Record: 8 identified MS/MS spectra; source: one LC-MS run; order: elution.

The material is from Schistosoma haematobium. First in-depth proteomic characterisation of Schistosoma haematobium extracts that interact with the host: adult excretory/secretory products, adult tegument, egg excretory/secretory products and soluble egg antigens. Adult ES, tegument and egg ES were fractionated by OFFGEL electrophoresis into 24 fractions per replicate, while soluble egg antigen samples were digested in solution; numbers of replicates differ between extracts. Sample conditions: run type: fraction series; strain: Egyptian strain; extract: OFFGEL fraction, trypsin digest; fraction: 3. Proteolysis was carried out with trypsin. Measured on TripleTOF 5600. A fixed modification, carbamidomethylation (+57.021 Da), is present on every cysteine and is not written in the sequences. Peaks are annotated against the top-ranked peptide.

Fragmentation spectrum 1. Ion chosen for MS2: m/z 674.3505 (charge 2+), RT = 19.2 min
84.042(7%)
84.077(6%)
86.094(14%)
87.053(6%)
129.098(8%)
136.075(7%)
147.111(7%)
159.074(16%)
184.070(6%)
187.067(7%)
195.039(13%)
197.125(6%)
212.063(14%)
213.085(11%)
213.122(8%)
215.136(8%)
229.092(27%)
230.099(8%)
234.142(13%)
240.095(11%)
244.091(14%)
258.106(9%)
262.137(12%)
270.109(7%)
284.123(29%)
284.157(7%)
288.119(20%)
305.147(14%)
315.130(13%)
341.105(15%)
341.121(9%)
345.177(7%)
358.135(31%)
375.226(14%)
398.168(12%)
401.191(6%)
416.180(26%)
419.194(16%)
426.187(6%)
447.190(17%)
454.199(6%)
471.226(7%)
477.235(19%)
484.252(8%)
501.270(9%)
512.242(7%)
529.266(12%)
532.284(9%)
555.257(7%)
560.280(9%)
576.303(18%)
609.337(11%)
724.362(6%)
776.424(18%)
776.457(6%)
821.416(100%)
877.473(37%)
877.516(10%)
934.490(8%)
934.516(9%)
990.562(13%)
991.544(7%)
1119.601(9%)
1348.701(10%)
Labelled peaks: 147.111 (y1) | 234.142 (y2) | 477.235 (y4) | 576.303 (y5) | 776.424 (y7) | 877.473 (y8) | 990.562 (y9) | 1119.601 (y10) | 229.092 (b2) | 358.135 (b3) | 471.226 (b4) | 345.177 (y3-H2O) | 212.063 (b2-NH3) | 341.105 (b3-NH3) | 454.199 (b4-NH3) | 555.257 (b5-NH3) | 86.094 (imm. L/I)
Peptide call: NNELTSIVNESK
Confidence: 99%
Molecular formula: C55H94N16O23 | Calculated monoisotopic mass: 1346.6678 Da | Explained intensity: 31% | Measured neutral mass: 1346.686 Da

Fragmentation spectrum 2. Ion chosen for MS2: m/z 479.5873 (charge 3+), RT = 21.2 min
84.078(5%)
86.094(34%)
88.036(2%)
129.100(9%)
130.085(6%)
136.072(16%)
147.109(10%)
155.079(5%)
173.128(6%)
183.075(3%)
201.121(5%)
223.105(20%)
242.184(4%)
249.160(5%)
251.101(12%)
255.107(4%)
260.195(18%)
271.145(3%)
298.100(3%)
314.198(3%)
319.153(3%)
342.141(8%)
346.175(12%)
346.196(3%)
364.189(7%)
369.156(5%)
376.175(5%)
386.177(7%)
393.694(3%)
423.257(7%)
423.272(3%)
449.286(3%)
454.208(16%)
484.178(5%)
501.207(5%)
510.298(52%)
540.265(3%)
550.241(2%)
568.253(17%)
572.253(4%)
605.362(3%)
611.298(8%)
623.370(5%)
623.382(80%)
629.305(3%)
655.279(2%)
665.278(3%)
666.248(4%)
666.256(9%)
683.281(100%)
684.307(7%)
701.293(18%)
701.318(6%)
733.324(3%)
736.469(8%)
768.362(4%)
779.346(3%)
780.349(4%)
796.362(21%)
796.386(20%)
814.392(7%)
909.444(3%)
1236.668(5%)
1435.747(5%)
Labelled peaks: 510.298 (y4) | 623.382 (y5) | 736.469 (y6) | 1236.668 (y10) | 701.293 (b6) | 454.208 (b4-H2O) | 568.253 (b5-H2O) | 683.281 (b6-H2O) | 342.141 (b6-H2O++) | 796.362 (b7-H2O) | 909.444 (b8-H2O) | 364.189 (internal ISY) | 501.207 (internal DRND)
Peptide call: EADRNDIISYLK
Confidence: 99%
Molecular formula: C62H101N17O22 | Calculated monoisotopic mass: 1435.7307 Da | Explained intensity: 51% | Measured neutral mass: 1435.740 Da

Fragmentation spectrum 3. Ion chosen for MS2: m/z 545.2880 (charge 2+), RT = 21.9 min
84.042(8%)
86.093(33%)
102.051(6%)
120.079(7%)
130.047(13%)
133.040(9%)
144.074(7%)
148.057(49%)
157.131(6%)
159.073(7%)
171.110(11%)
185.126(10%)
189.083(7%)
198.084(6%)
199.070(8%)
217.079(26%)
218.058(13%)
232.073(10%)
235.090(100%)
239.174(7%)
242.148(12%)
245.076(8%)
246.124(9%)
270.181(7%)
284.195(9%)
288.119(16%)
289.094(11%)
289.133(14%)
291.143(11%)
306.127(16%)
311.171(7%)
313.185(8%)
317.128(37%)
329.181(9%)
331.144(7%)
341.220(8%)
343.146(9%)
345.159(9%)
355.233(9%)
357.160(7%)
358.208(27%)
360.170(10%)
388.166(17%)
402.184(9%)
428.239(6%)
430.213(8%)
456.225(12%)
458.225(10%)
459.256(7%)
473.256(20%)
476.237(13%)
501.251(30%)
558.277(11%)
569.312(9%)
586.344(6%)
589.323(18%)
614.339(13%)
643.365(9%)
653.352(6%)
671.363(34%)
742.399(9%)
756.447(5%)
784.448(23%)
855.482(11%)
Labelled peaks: 235.090 (y2) | 306.127 (y3) | 476.237 (y5) | 589.323 (y6) | 185.126 (b2) | 345.159 (b3) | 402.184 (b4) | 501.251 (b5) | 614.339 (b6) | 671.363 (b7) | 784.448 (b8) | 855.482 (b9) | 217.079 (y2-H2O) | 288.119 (y3-H2O) | 458.225 (y5-H2O) | 653.352 (b7-H2O) | 157.131 (a2) | 473.256 (a5) | 586.344 (a6) | 643.365 (a7) | 756.447 (a8) | 270.181 (internal GVI) | 317.128 (internal CGV) | 329.181 (internal GLAS) | 388.166 (internal ACGV) | 430.213 (internal CGVI) | 86.093 (imm. L/I)
Peptide call: LACGVIGLASE
Confidence: 99%
Molecular formula: C46H80N12O16S | Calculated monoisotopic mass: 1088.5536 Da | Explained intensity: 56% | Measured neutral mass: 1088.561 Da

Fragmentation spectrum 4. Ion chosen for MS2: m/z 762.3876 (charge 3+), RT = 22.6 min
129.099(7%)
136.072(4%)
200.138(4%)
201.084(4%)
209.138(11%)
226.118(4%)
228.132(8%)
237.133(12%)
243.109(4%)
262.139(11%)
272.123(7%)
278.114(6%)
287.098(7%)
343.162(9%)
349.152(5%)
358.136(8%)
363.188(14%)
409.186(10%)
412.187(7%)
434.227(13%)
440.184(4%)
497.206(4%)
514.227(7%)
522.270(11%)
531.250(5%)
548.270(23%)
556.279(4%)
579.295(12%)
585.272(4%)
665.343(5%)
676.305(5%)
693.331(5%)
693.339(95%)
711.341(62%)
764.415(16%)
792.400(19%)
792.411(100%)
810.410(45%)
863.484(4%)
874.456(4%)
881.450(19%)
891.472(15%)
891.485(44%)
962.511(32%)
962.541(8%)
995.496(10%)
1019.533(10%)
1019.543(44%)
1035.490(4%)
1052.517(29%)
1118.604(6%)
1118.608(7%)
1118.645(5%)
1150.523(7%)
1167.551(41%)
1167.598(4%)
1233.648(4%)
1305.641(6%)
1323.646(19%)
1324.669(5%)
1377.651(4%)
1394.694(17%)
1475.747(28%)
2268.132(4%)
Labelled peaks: 262.139 (y2) | 363.188 (y3) | 434.227 (y4) | 548.270 (y5) | 711.341 (y6) | 810.410 (y7) | 881.450 (y8) | 995.496 (y9) | 1052.517 (y10) | 1167.551 (y11) | 1323.646 (y13) | 237.133 (b2) | 409.186 (b4) | 522.270 (b5) | 579.295 (b6) | 693.331 (b7) | 792.400 (b8) | 891.472 (b9) | 962.511 (b10) | 1019.533 (b11) | 1118.604 (b12) | 1233.648 (b13) | 1475.747 (b16) | 531.250 (y5-NH3) | 1035.490 (y10-NH3) | 1150.523 (y11-NH3) | 1377.651 (y14-NH3) | 676.305 (b7-NH3) | 874.456 (b9-NH3) | 209.138 (a2) | 665.343 (a7) | 764.415 (a8) | 863.484 (a9) | 243.109 (internal GNA) | 278.114 (internal YN) | 287.098 (internal DGN) | 343.162 (internal GDLG) | 349.152 (internal YNA) | 358.136 (internal DGNA)
Peptide call: HVGDLGNVVAGVDGNAVYNATDK
Confidence: 99%
Molecular formula: C97H153N29O35 | Calculated monoisotopic mass: 2284.1084 Da | Explained intensity: 58% | Measured neutral mass: 2284.141 Da

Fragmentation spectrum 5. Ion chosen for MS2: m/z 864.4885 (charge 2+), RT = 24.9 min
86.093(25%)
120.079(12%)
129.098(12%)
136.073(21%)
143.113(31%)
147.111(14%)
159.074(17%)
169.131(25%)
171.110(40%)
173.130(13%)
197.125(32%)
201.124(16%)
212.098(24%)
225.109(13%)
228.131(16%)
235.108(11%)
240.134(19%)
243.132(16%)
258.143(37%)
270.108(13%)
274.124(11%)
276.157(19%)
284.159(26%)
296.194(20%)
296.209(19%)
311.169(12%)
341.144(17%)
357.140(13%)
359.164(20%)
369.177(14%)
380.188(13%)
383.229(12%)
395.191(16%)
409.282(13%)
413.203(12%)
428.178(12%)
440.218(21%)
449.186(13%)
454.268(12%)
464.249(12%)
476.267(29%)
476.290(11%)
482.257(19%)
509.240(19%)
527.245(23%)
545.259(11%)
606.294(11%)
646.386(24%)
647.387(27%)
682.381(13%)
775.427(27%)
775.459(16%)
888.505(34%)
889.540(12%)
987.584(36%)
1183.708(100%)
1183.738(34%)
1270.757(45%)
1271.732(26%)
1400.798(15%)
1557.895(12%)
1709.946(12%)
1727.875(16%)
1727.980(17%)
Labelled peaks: 147.111 (y1) | 276.157 (y2) | 476.267 (y4) | 646.386 (y6) | 775.427 (y7) | 888.505 (y8) | 987.584 (y9) | 1183.708 (y11) | 171.110 (b2) | 228.131 (b3) | 545.259 (b6) | 258.143 (y2-H2O) | 311.169 (b4-H2O) | 440.218 (b5-H2O) | 527.245 (b6-H2O) | 284.159 (internal SPV) | 383.229 (internal SPVV) | 409.282 (internal PVVL) | 413.203 (internal ESPV)
Peptide call: VAGTESPVVLEGLSIEK
Confidence: 99%
Molecular formula: C76H130N18O27 | Calculated monoisotopic mass: 1726.9353 Da | Explained intensity: 39% | Measured neutral mass: 1726.962 Da

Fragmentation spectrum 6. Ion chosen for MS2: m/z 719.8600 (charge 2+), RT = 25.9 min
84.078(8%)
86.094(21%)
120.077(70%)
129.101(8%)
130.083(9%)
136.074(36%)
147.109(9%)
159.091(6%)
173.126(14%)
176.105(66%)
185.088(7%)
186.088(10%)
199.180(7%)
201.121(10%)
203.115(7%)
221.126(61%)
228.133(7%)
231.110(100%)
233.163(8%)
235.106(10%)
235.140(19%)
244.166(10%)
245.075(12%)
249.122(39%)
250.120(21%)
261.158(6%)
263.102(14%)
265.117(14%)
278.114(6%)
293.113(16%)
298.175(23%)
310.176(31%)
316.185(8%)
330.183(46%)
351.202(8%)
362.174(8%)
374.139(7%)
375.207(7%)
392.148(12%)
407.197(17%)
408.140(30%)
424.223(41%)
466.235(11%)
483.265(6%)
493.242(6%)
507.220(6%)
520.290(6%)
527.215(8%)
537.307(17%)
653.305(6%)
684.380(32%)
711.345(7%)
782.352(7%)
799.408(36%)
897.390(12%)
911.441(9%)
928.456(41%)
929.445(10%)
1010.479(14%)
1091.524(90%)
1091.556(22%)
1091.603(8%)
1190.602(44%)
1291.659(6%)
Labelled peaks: 351.202 (y3) | 466.235 (y4) | 897.390 (y8) | 1010.479 (y9) | 316.185 (b3) | 298.175 (b3-H2O) | 711.345 (prec-NH3++) | 86.094 (imm. L/I)
Peptide call: TTLLLADMNDFGK
Confidence: 90%
Molecular formula: C63H103N15O21S | Calculated monoisotopic mass: 1437.7174 Da | Explained intensity: 8% | Measured neutral mass: 1437.705 Da

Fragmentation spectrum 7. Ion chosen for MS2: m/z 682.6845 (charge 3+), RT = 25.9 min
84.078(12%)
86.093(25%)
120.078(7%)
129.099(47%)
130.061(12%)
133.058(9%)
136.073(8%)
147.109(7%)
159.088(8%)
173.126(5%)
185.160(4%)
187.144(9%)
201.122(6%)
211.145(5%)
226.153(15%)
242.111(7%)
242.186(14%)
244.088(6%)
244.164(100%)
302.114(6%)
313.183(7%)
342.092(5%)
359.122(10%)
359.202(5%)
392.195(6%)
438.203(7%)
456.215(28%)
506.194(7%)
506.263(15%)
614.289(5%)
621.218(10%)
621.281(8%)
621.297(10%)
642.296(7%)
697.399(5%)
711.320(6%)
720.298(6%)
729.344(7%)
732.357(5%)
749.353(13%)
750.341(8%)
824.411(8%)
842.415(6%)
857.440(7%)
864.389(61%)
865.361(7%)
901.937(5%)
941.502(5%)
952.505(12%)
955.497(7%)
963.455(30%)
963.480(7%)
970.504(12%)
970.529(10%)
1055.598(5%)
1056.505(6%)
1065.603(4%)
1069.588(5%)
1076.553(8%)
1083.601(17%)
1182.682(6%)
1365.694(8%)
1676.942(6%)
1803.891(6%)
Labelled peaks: 244.164 (y2) | 506.263 (y4) | 621.281 (y5) | 749.353 (y6) | 864.389 (y7) | 963.455 (y8) | 242.186 (b2) | 697.399 (b7) | 970.504 (b9) | 1083.601 (b10) | 901.937 (b16++) | 952.505 (b9-H2O) | 1055.598 (a10) | 201.122 (internal SL) | 302.114 (internal DW) | 359.122 (internal DQD) | 456.215 (internal PGSVD) | 506.194 (internal DQDF) | 86.093 (imm. L/I)
Peptide call: IKPGSVDWSLVDQDFDPK
Confidence: 99%
Molecular formula: C93H140N22O30 | Calculated monoisotopic mass: 2045.0106 Da | Explained intensity: 51% | Measured neutral mass: 2045.032 Da

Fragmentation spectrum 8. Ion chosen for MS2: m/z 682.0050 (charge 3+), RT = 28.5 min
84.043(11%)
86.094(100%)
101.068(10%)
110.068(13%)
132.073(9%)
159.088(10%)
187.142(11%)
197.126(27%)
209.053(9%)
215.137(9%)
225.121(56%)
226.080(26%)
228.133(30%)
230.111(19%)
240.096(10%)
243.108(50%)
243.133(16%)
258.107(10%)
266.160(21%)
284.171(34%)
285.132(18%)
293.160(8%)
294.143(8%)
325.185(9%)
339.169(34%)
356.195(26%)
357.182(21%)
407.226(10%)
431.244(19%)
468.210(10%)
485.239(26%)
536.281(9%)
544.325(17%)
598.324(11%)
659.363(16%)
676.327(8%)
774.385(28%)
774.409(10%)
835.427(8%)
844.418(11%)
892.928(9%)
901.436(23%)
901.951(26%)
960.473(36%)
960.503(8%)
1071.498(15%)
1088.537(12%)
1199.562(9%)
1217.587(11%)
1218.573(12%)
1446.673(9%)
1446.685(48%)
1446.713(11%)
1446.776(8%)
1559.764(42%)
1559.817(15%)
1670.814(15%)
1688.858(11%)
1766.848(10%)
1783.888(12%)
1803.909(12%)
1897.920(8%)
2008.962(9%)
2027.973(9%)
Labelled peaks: 284.171 (y2) | 431.244 (y3) | 544.325 (y4) | 659.363 (y5) | 774.385 (y6) | 960.473 (y7) | 1088.537 (y8) | 1217.587 (y9) | 1446.673 (y11) | 1559.764 (y12) | 844.418 (y13++) | 901.436 (y14++) | 243.133 (b2) | 357.182 (b3) | 485.239 (b4) | 598.324 (b5) | 1071.498 (y8-NH3) | 1199.562 (y9-H2O) | 1670.814 (y13-NH3) | 1783.888 (y14-H2O) | 892.928 (y14-NH3++) | 1897.920 (y15-NH3) | 225.121 (b2-H2O) | 339.169 (b3-H2O) | 468.210 (b4-NH3) | 215.137 (a2) | 676.327 (prec-NH3+++) | 356.195 (internal INQ)
Peptide call: [Acetyl]-SINQLTQEQWDDLFHK
Confidence: 99%
Molecular formula: C91H134N24O30 | Calculated monoisotopic mass: 2042.9698 Da | Explained intensity: 46% | Measured neutral mass: 2042.993 Da